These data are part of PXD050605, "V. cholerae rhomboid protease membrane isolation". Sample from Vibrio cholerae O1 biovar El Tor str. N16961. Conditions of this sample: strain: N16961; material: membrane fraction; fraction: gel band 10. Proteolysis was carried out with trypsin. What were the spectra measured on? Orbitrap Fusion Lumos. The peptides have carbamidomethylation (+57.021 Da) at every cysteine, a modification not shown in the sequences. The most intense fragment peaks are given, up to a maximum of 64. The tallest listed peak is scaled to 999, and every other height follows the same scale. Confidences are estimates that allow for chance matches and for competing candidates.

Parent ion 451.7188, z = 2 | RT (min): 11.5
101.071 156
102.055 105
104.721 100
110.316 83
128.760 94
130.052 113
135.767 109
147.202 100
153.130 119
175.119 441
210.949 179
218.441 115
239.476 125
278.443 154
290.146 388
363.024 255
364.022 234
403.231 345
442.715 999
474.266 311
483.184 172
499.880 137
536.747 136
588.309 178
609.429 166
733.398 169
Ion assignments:
175.119 → y_1
290.146 → y_2
403.231 → y_3
474.266 → y_4
588.309 → y_5
483.184 → b_5-NH3
101.071 → a_1
442.715 → prec-H2O++
102.055 → Imm-E
Possible peptides:
1. QGENAIDR (confidence 0.99)
Theoretical neutral mass: 901.4254 Da; Matched intensity: 56%; Backbone bonds with an ion: 5 of 7; Taxon: Vibrio cholerae; Measured neutral mass: 901.423 Da